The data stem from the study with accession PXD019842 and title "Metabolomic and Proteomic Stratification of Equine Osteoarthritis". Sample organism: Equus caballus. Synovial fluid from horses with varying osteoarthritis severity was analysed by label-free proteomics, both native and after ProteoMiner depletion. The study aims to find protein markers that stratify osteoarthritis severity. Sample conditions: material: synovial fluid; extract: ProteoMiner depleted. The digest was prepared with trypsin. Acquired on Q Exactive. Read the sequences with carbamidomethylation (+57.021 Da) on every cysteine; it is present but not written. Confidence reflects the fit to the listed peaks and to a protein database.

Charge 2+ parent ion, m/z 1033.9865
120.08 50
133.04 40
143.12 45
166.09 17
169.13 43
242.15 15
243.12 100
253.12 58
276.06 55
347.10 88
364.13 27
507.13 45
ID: CDACPVGFSGPVLQGVGISF (prob. 0.90)
Modifications: only the fixed ones; Chemical formula: C91H139N23O28S2; Calculated monoisotopic mass: 2065.9601 Da; Error: -0.8 ppm
Labelled peaks: y1 166.09, y2 253.12, b2 276.06, b3 347.10, b4 507.13, a1 133.04, internal-LQ 242.15, F immonium 120.08